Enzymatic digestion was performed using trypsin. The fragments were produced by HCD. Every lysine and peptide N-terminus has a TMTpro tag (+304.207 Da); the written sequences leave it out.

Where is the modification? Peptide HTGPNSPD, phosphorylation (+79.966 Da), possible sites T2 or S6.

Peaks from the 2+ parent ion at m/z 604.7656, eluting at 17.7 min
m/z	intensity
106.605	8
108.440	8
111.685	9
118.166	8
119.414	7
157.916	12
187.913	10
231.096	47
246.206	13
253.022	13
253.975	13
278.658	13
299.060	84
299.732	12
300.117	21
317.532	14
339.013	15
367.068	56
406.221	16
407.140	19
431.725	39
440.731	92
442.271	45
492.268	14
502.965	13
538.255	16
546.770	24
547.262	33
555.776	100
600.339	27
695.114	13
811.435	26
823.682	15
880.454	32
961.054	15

The modification is placed on S6, which gives HTGPNS[Phospho]PD. On the basis of b5^2 at 406.221, b3 at 600.339 and b5 at 811.435, the site that fits is S6, not T2.

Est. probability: 0.99
Peaks accounted for: 555.776 is p-H3PO4^2; 440.731 is b6-H3PO4^2; 231.096 is y2; 442.271 is b1; 880.454 is b6-H3PO4; 600.339 is b3; 811.435 is b5; 300.117 is y3-H3PO4; 406.221 is b5^2